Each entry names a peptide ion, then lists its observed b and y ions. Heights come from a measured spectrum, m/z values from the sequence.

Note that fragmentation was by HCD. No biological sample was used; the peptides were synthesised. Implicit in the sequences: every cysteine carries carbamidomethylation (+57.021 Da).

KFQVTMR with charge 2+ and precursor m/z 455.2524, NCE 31
* 175.119 -> 13.0 "y_1+"
* 276.171 -> 7.0 "b_2+"
* 306.159 -> 3.0 "y_2+"
* 391.205 -> 1.0 "y_6++"
* 404.229 -> 3.0 "b_3+"
* 407.207 -> 13.0 "y_3+"
* 503.298 -> 2.0 "b_4+"
* 506.276 -> 27.0 "y_4+"
* 634.334 -> 77.0 "y_5+"
* 735.386 -> 1.0 "b_6+"
* 781.403 -> 100.0 "y_6+"

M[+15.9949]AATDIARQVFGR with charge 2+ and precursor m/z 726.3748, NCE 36
* 175.119 -> 26.3 "y_1+"
* 219.080 -> 10.5 "b_2+"
* 232.140 -> 15.8 "y_2+"
* 379.209 -> 15.8 "y_3+"
* 473.783 -> 100.0 "y_8++"
* 478.277 -> 5.3 "y_4+"
* 531.296 -> 15.8 "y_9++"
* 606.336 -> 10.5 "y_5+"
* 617.339 -> 10.5 "y_11++"
* 652.857 -> 31.6 "y_12++"
* 1061.585 -> 5.3 "y_9+"

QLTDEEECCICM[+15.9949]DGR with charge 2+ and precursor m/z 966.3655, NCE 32
* 175.119 -> 15.0 "y_1+"
* 232.140 -> 100.0 "y_2+"
* 242.150 -> 38.0 "b_2+"
* 343.198 -> 18.0 "b_3+"
* 347.167 -> 20.0 "y_3+"
* 494.203 -> 30.0 "y_4+"
* 587.267 -> 13.0 "b_5+"
* 654.233 -> 97.0 "y_5+"
* 767.317 -> 33.0 "y_6+"
* 927.348 -> 38.0 "y_7+"
* 1087.379 -> 62.0 "y_8+"
* 1216.421 -> 42.0 "y_9+"
* 1345.464 -> 34.0 "y_10+"
* 1589.533 -> 19.0 "y_12+"
* 1690.581 -> 20.0 "y_13+"

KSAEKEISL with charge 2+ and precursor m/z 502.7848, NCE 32
* 132.102 -> 26.7 "y_1+"
* 216.134 -> 9.3 "b_2+"
* 219.134 -> 100.0 "y_2+"
* 287.171 -> 1.3 "b_3+"
* 332.218 -> 4.0 "y_3+"
* 337.179 -> 6.7 "b_6++"
* 393.721 -> 14.7 "b_7++"
* 416.214 -> 24.0 "b_4+"
* 437.237 -> 22.7 "b_8++"
* 461.261 -> 2.7 "y_4+"
* 544.309 -> 16.0 "b_5+"
* 589.356 -> 14.7 "y_5+"
* 673.352 -> 22.7 "b_6+"
* 718.398 -> 9.3 "y_6+"
* 786.436 -> 44.0 "b_7+"
* 789.435 -> 22.7 "y_7+"
* 873.468 -> 13.3 "b_8+"
* 876.467 -> 52.0 "y_8+"

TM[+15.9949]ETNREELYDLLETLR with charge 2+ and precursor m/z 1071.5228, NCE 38
* 175.119 -> 65.0 "y_1+"
* 249.090 -> 6.0 "b_2+"
* 288.203 -> 10.0 "y_2+"
* 378.133 -> 3.0 "b_3+"
* 389.251 -> 37.0 "y_3+"
* 479.181 -> 2.0 "b_4+"
* 504.209 -> 2.0 "b_8++"
* 518.293 -> 12.0 "y_4+"
* 560.751 -> 2.0 "b_9++"
* 631.377 -> 9.0 "y_5+"
* 699.796 -> 5.0 "b_11++"
* 744.461 -> 100.0 "y_6+"
* 749.325 -> 2.0 "b_6+"
* 775.415 -> 5.0 "y_12++"
* 832.436 -> 14.0 "y_13++"
* 859.488 -> 18.0 "y_7+"
* 882.960 -> 19.0 "y_14++"
* 947.481 -> 6.0 "y_15++"
* 984.467 -> 2.0 "b_16++"
* 1007.410 -> 3.0 "b_8+"
* 1022.552 -> 25.0 "y_8+"
* 1120.494 -> 2.0 "b_9+"
* 1135.636 -> 23.0 "y_9+"
* 1264.678 -> 18.0 "y_10+"
* 1393.721 -> 20.0 "y_11+"
* 1398.584 -> 5.0 "b_11+"
* 1511.668 -> 3.0 "b_12+"

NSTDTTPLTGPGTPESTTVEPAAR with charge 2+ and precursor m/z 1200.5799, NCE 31
* 175.119 -> 7.0 "y_1+"
* 202.082 -> 10.0 "b_2+"
* 246.156 -> 4.0 "y_2+"
* 303.130 -> 4.0 "b_3+"
* 317.193 -> 2.0 "y_3+"
* 414.246 -> 69.0 "y_4+"
* 418.157 -> 11.0 "b_4+"
* 519.205 -> 10.0 "b_5+"
* 543.289 -> 23.0 "y_5+"
* 620.252 -> 12.0 "b_6+"
* 642.357 -> 6.0 "y_6+"
* 706.854 -> 8.0 "y_14++"
* 717.305 -> 2.0 "b_7+"
* 735.365 -> 8.0 "y_15++"
* 743.405 -> 11.0 "y_7+"
* 785.889 -> 4.0 "y_16++"
* 830.389 -> 5.0 "b_8+"
* 844.452 -> 5.0 "y_8+"
* 890.957 -> 38.0 "y_18++"
* 931.484 -> 19.0 "y_9+"
* 941.481 -> 5.0 "y_19++"
* 988.458 -> 3.0 "b_10+"
* 1060.527 -> 2.0 "y_10+"
* 1157.580 -> 100.0 "y_11+"
* 1243.580 -> 2.0 "b_13+"
* 1258.627 -> 9.0 "y_12+"
* 1315.649 -> 7.0 "y_13+"
* 1412.702 -> 55.0 "y_14+"
* 1469.723 -> 80.0 "y_15+"
* 1570.771 -> 34.0 "y_16+"
* 1683.855 -> 3.0 "y_17+"
* 1780.908 -> 68.0 "y_18+"
* 1881.955 -> 4.0 "y_19+"
* 1983.003 -> 1.0 "y_20+"

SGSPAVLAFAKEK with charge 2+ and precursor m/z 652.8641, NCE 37
* 145.061 -> 28.0 "b_2+"
* 147.113 -> 10.0 "y_1+"
* 232.093 -> 19.0 "b_3+"
* 276.155 -> 17.0 "y_2+"
* 329.146 -> 2.0 "b_4+"
* 400.183 -> 22.0 "b_5+"
* 404.250 -> 33.0 "y_3+"
* 453.276 -> 2.0 "y_8++"
* 475.287 -> 32.0 "y_4+"
* 488.795 -> 2.0 "y_9++"
* 499.251 -> 8.0 "b_6+"
* 537.321 -> 36.0 "y_10++"
* 612.335 -> 2.0 "b_7+"
* 622.356 -> 46.0 "y_5+"
* 693.393 -> 77.0 "y_6+"
* 806.477 -> 100.0 "y_7+"
* 905.545 -> 68.0 "y_8+"
* 976.583 -> 42.0 "y_9+"
* 1073.635 -> 27.0 "y_10+"
* 1160.667 -> 1.0 "y_11+"

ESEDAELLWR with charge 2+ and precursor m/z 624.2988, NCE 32
* 175.119 -> 41.0 "y_1+"
* 217.082 -> 21.0 "b_2+"
* 346.124 -> 1.0 "b_3+"
* 361.198 -> 76.0 "y_2+"
* 461.151 -> 2.0 "b_4+"
* 474.282 -> 81.0 "y_3+"
* 532.189 -> 3.0 "b_5+"
* 587.366 -> 100.0 "y_4+"
* 661.231 -> 1.0 "b_6+"
* 716.409 -> 91.0 "y_5+"
* 787.446 -> 68.0 "y_6+"
* 902.473 -> 74.0 "y_7+"
* 1031.516 -> 35.0 "y_8+"
* 1118.548 -> 9.0 "y_9+"

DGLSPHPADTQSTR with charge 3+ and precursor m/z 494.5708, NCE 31
* 173.056 -> 12.0 "b_2+"
* 175.119 -> 4.0 "y_1+"
* 276.167 -> 1.0 "y_2+"
* 286.140 -> 9.0 "b_3+"
* 296.656 -> 1.0 "y_5++"
* 304.145 -> 11.0 "b_6++"
* 363.199 -> 12.0 "y_3+"
* 373.172 -> 3.0 "b_4+"
* 438.215 -> 26.0 "y_8++"
* 491.257 -> 6.0 "y_4+"
* 506.744 -> 82.0 "y_9++"
* 555.270 -> 22.0 "y_10++"
* 592.305 -> 13.0 "y_5+"
* 598.786 -> 35.0 "y_11++"
* 603.773 -> 2.0 "b_12++"
* 607.283 -> 1.0 "b_6+"
* 655.328 -> 10.0 "y_12++"
* 683.839 -> 7.0 "y_13++"
* 707.332 -> 9.0 "y_6+"
* 778.369 -> 11.0 "y_7+"
* 875.422 -> 100.0 "y_8+"
* 1012.481 -> 6.0 "y_9+"

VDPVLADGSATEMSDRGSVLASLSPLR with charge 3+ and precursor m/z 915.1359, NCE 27
* 175.119 -> 2.0 "y_1+"
* 215.103 -> 4.0 "b_2+"
* 312.155 -> 26.0 "b_3+"
* 385.256 -> 3.0 "y_3+"
* 411.224 -> 13.0 "b_4+"
* 472.288 -> 3.0 "y_4+"
* 524.308 -> 14.0 "b_5+"
* 595.345 -> 7.0 "b_6+"
* 628.378 -> 8.0 "y_12++"
* 672.404 -> 2.0 "y_6+"
* 710.372 -> 2.0 "b_7+"
* 729.407 -> 2.0 "y_14++"
* 743.441 -> 3.0 "y_7+"
* 767.393 -> 2.0 "b_8+"
* 794.927 -> 6.0 "y_15++"
* 856.525 -> 2.0 "y_8+"
* 859.449 -> 3.0 "y_16++"
* 909.973 -> 8.0 "y_17++"
* 945.491 -> 11.0 "y_18++"
* 989.007 -> 10.0 "y_19++"
* 1017.518 -> 51.0 "y_20++"
* 1075.031 -> 63.0 "y_21++"
* 1110.550 -> 100.0 "y_22++"
* 1167.092 -> 87.0 "y_23++"
* 1216.626 -> 12.0 "y_24++"
* 1265.152 -> 14.0 "y_25++"
* 1322.666 -> 2.0 "y_26++"

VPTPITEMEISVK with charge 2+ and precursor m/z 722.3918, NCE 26
* 147.113 -> 7.0 "y_1+"
* 197.128 -> 27.0 "b_2+"
* 246.181 -> 2.0 "y_2+"
* 298.176 -> 41.0 "b_3+"
* 333.213 -> 8.0 "y_3+"
* 395.229 -> 2.0 "b_4+"
* 446.297 -> 7.0 "y_4+"
* 508.313 -> 4.0 "b_5+"
* 525.281 -> 1.0 "y_9++"
* 573.807 -> 91.0 "y_10++"
* 575.340 -> 3.0 "y_5+"
* 609.361 -> 1.0 "b_6+"
* 624.331 -> 41.0 "y_11++"
* 672.858 -> 63.0 "y_12++"
* 706.380 -> 6.0 "y_6+"
* 738.403 -> 1.0 "b_7+"
* 835.423 -> 7.0 "y_7+"
* 936.471 -> 29.0 "y_8+"
* 998.486 -> 6.0 "b_9+"
* 1049.555 -> 9.0 "y_9+"
* 1111.570 -> 3.0 "b_10+"
* 1146.608 -> 100.0 "y_10+"
* 1198.602 -> 1.0 "b_11+"
* 1247.655 -> 34.0 "y_11+"
* 1344.708 -> 5.0 "y_12+"